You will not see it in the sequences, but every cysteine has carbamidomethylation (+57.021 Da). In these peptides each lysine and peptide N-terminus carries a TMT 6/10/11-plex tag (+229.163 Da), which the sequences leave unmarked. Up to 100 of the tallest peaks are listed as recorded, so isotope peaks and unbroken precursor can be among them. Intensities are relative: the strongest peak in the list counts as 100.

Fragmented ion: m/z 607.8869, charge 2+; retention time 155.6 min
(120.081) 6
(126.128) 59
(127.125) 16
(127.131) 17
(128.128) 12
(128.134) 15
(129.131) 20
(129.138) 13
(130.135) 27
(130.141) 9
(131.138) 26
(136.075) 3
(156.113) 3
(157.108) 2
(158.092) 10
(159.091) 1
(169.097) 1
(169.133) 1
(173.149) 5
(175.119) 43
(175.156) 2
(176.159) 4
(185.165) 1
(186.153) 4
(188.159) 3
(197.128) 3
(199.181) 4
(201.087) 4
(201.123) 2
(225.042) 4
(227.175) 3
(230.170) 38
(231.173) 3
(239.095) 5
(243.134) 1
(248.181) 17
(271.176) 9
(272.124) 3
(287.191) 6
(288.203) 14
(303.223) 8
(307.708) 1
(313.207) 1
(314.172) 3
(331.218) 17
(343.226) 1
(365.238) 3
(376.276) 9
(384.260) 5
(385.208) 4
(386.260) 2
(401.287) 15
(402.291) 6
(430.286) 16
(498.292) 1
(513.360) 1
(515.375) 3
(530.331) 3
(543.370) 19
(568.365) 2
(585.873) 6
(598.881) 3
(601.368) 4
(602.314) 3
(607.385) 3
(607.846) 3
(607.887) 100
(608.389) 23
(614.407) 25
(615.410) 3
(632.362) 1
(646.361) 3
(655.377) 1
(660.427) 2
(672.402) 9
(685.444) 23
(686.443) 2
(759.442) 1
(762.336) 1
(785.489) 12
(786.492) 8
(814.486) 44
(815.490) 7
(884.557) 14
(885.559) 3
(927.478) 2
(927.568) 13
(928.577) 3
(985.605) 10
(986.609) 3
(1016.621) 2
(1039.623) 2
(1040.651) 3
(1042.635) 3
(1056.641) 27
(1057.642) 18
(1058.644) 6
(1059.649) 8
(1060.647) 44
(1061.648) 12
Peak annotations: 126.13 tag reporter, 127.13 tag reporter, 127.13 tag reporter, 128.13 tag reporter, 128.13 tag reporter, 129.13 tag reporter, 129.14 tag reporter, 130.14 tag reporter, 130.14 tag reporter, 131.14 tag reporter, 157.11 y1-18, 158.09 y1-17, 175.12 y1, 199.18 internal LL-28, 201.09 internal AE, 227.18 internal LL, 230.17 whole tag, 231.17 whole tag isotope, 243.13 internal EL, 271.18 y2-17, 272.12 internal AAE, 288.20 y2, 303.22 a1, 314.17 internal AEL, 331.22 b1, 384.26 y3-17, 385.21 internal LAAE, 401.29 y3, 402.29 y3 isotope, 430.29 b2, 515.38 a3, 530.33 y4, 543.37 b3, 598.88 precursor-18^2+, 601.37 y5, 607.89 precursor^2+, 608.39 precursor^2+ isotope, 614.41 b4, 615.41 b4 isotope, 655.38 y6-17, 672.40 y6, 685.44 b5, 686.44 b5 isotope, 785.49 y7, 786.49 a6, 814.49 b6, 815.49 b6 isotope, 884.56 y8, 885.56 y8 isotope, 927.57 b7, 928.58 b7 isotope, 1040.65 b8
Peptide candidates:
- TVLAAELLR (high, 99%)
Modified residues: only the fixed ones
Theoretical neutral mass: 1213.7597 Da
Precursor mass error: -0.4 ppm
Intensity explained: 74%
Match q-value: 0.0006
Species: Homo sapiens

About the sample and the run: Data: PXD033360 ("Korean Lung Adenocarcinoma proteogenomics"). Source species: Homo sapiens. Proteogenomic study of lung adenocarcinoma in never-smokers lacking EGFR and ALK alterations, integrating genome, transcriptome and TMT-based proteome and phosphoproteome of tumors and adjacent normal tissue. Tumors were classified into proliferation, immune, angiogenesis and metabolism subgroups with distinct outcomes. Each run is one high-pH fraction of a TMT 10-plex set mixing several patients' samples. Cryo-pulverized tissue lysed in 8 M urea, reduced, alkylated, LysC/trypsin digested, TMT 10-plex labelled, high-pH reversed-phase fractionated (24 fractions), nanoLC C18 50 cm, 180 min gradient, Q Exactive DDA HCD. Experimental condition: material: lung tissue; clinical group: never-smoker lung adenocarcinoma without EGFR or ALK alteration; extract: tryptic peptides, high-pH reversed-phase fraction, global proteome; fraction: 15. Digestion: trypsin. Mass spectrometer Q Exactive, fragmentation HCD.